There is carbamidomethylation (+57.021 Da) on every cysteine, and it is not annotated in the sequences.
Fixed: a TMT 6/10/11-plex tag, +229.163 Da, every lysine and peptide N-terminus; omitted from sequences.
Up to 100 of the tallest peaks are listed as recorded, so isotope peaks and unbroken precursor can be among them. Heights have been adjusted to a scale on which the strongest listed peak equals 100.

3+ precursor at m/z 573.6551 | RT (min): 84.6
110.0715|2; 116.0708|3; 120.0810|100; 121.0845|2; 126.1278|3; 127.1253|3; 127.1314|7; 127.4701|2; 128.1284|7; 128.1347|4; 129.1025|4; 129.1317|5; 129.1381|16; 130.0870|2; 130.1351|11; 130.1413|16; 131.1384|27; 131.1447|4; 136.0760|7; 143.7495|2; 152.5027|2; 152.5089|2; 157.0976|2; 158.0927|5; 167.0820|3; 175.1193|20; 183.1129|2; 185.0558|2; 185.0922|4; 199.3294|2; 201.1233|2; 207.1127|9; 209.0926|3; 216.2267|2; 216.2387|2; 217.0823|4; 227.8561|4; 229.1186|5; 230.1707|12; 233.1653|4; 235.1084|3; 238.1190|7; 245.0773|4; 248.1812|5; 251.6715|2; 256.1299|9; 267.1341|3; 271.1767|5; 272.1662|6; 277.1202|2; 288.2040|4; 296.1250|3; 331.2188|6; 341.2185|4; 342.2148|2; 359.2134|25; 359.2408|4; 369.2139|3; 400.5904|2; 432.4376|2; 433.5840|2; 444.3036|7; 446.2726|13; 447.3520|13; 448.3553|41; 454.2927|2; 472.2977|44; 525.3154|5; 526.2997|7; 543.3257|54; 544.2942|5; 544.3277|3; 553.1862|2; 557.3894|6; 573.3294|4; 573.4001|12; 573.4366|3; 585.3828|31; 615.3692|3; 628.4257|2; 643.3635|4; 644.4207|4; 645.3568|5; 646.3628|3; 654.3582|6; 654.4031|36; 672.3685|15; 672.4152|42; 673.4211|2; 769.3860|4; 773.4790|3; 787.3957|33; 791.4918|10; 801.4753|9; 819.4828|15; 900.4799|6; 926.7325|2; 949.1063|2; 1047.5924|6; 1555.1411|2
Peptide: ELISFLDEPSAIR
Reliability: 0.99
Other possibilities: none
Modified residues: only the fixed ones; Molecular formula: C75[13C]4H128N17[15N]O24; Matched intensity: 80%; Precursor neutral mass: 1717.943 Da; Residues the ladder does not order: none
Peak identities:
mz,ion
175.1193,y1 +R
288.2040,y2 +I
359.2408,y3 +A
446.2726,y4 +S
543.3257,y5 +P
272.1662,y5++
672.3685,y6 +E
787.3957,y7 +D
900.4799,y8 +L
359.2134,b1 +E
472.2977,b2 +L
585.3828,b3 +I
672.4152,b4 +S
819.4828,b5 +F
1047.5924,b7 +LD
158.0927,y1-NH3
271.1767,y2-NH3
342.2148,y3-NH3
525.3154,y5-H2O
526.2997,y5-NH3
654.3582,y6-H2O
769.3860,y7-H2O
654.4031,b4-H2O
801.4753,b5-H2O
331.2188,a1
444.3036,a2
557.3894,a3
644.4207,a4
791.4918,a5
157.0976,internal PS-CO
167.0820,internal PS-H2O
183.1129,internal IS-H2O
185.0922,internal PS
201.1233,internal IS
207.1127,internal SF-CO
217.0823,internal DE-CO
229.1186,internal LD
235.1084,internal SF
238.1190,internal PSA-H2O
245.0773,internal DE
256.1299,internal PSA
369.2139,internal PSAI
120.0810,F immonium
230.1707,tag ion
126.1278,tag reporter
127.1253,tag reporter
127.1314,tag reporter
128.1284,tag reporter
128.1347,tag reporter
129.1317,tag reporter
129.1381,tag reporter
130.1351,tag reporter
130.1413,tag reporter
131.1384,tag reporter
131.1447,tag reporter
121.0845,F immonium isotope
544.3277,y5 isotope
673.4211,b4 isotope

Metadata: This one is from Drosophila melanogaster. Digestion of the proteins employed trypsin. MS/MS fragmentation: HCD.